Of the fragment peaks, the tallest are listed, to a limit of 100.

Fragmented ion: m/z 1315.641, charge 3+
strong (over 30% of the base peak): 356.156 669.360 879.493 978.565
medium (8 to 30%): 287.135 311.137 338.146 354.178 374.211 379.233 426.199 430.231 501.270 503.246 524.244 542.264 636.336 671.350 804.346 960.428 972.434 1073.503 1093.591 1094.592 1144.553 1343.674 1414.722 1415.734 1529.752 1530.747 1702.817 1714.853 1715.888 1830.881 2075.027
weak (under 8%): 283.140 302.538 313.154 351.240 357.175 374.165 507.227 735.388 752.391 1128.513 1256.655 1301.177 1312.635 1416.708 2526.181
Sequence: GQTSPAPIYEGEDGVIAWMLDGKDASYDVPLPAAGEPK
Probability: 0.90
Close rivals: -
Explained intensity: 68%
Backbone bonds with an ion: 15 of 37
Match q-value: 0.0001
Order not fixed by the main ion series: G1-T3, P5-A6, P7-I8, Y9-D21, G22-K23, P30-L31, P32-A33, G35-K38
Explained peaks: 287.135 [b3], 356.156 [b4-H2O], 357.175 [TSPA internal], 374.165 [b4], 374.211 [PIY internal], 379.233 [PAPI internal], 426.199 [PAAGE internal], 430.231 [y4], 501.270 [y5], 524.244 [b6-H2O], 542.264 [b6], 669.360 [y7], 752.391 [b8], 879.493 [y9], 978.565 [y10], 1093.591 [y11], 1094.592 [y11 M+1], 1256.655 [y12], 1343.674 [y13], 1414.722 [y14], 1415.734 [y14 M+1], 1529.752 [y15], 1530.747 [y15 M+1], 1714.853 [y17]

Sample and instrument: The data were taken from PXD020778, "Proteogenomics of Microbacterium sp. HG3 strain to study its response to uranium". The sample comes from Microbacterium sp. Experimental condition: strain: HG3. Protein digestion was performed with trypsin. For these measurements the instrument was Q Exactive HF.